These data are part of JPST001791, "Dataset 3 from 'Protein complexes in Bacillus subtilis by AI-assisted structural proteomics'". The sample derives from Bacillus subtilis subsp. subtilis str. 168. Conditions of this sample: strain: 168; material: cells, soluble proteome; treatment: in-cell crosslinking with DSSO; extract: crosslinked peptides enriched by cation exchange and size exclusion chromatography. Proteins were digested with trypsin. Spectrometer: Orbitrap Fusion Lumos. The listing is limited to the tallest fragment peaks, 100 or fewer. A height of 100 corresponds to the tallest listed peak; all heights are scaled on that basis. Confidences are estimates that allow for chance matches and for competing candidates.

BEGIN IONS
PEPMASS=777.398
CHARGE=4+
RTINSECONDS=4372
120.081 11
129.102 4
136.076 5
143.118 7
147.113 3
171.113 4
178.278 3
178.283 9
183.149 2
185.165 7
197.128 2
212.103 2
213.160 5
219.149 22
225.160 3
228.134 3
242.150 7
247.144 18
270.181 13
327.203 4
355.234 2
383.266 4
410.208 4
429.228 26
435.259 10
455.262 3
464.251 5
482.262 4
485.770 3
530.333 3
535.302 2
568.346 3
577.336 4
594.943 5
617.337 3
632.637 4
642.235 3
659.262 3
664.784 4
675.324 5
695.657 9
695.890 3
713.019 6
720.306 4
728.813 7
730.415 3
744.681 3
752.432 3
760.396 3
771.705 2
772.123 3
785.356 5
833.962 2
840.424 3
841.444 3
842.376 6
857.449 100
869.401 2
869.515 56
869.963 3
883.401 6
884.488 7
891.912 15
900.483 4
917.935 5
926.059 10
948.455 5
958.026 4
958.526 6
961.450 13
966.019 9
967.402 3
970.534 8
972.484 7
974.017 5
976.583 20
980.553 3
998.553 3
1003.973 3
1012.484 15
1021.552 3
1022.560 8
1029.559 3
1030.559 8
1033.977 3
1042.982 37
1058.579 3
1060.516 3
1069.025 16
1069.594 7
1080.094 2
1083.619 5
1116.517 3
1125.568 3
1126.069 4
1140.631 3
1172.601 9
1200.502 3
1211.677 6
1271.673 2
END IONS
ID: QDFHMPIDSEQQINVIQIIPNQLETR - 99%
Elemental formula: C135H216N38O44S
Explained intensity: 38%
Backbone bonds with an ion: 13 of 25
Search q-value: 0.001
Source protein: Adenine deaminase (adeC, P39761)
Taxon: Bacillus subtilis
Precursor neutral mass: 3105.563 Da
Stretches of unproven order: Q1-M5, P6-I7, D8-E10, N21-R26
Marked peaks: 857.449: y7, 429.228: y7^2, 1069.025: b18^2, 891.912: b15^2, 1012.484: b17^2, 120.081: imm(F), 970.534: y8, 728.813: b12^2, 1211.677: y10, 883.401: b15-17^2, 842.376: b14^2, 948.455: b16^2, 1083.619: y9, 785.356: b13^2, 664.784: b11^2, 1126.069: b19^2 M+1, 720.306: b12-17^2, 327.203: int INV, 1060.516: b18-17^2, 1003.973: b17-17^2, 659.262: b5, 485.770: y8^2, 455.262: int QINV, 1200.502: b10, 642.235: b5-17, 840.424: y7-17, 1125.568: b19^2, 760.396: y6, 967.402: b8-17, 869.401: b7, 355.234: int IQI